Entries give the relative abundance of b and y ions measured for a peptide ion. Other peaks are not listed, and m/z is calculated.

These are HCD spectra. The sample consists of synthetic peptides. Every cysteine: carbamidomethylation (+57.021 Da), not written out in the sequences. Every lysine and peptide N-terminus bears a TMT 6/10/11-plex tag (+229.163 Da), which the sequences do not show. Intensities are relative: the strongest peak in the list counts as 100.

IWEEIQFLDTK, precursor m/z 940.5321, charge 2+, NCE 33
343.2543: 69 = b1
376.2757: 20 = y1
477.3234: 100 = y2
529.3336: 17 = b2
592.3503: 21 = y3
658.3762: 21 = b3
705.4344: 13 = y4
787.4188: 32 = b4
852.5028: 16 = y5
900.5028: 18 = b5
980.5614: 12 = y6
1028.5614: 15 = b6
1093.6455: 8 = y7
1175.6299: 7 = b7
1222.6881: 6 = y8
1288.7139: 3 = b8
1351.7307: 4 = y9
1403.7408: 10 = b9
1537.8099: 7 = y10

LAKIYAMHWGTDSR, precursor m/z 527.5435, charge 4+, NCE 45
175.1190: 25 = y1
262.1510: 100 = y2
343.2543: 12 = b1
377.1779: 3 = y3
386.2783: 37 = b3^2
414.2914: 13 = b2
442.8203: 51 = b4^2
478.2256: 3 = y4
524.3520: 80 = b5^2
535.2471: 30 = y5
559.8705: 65 = b6^2
625.3907: 11 = b7^2
721.3264: 19 = y6
771.5493: 2 = b3
858.3853: 3 = y7
884.6334: 2 = b4
1047.6967: 2 = b5
1118.7338: 2 = b6

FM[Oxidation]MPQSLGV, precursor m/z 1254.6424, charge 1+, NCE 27
377.2386: 16 = b1
524.2740: 30 = b2
600.3351: 45 = y6
655.3145: 100 = b3
731.3756: 10 = y7
752.3672: 3 = b4
880.4258: 28 = b5
967.4579: 34 = b6
1080.5420: 74 = b7
1137.5634: 20 = b8

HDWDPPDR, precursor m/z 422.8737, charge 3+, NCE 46
175.1190: 100 = y1
184.1182: 24 = b1^2
194.1030: 1 = y3^2
241.6317: 6 = b2^2
242.6293: 2 = y4^2
290.1459: 11 = y2
367.2291: 42 = b1
387.1987: 45 = y3
482.2561: 62 = b2
484.2514: 37 = y4
783.3623: 2 = b4

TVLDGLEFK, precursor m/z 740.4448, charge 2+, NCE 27
331.2179: 21 = b1
376.2757: 13 = y1
430.2863: 23 = b2
523.3442: 23 = y2
543.3704: 19 = b3
652.3867: 13 = y3
658.3973: 100 = b4
765.4708: 7 = y4
822.4922: 97 = y5
828.5028: 14 = b6
937.5192: 16 = y6
957.5454: 18 = b7
1050.6033: 19 = y7
1104.6139: 7 = b8
1149.6716: 14 = y8

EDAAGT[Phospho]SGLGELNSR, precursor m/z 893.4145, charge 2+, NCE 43
175.1190: 39 = y1
262.1510: 18 = y2
359.2128: 29 = b1
376.1939: 6 = y3
474.2397: 100 = b2
489.2780: 21 = y4
545.2769: 34 = b3
616.3140: 26 = b4
618.3206: 4 = y5
673.3354: 13 = b5
675.3420: 7 = y6
788.4261: 4 = y7
845.4476: 8 = y8
932.4796: 14 = y9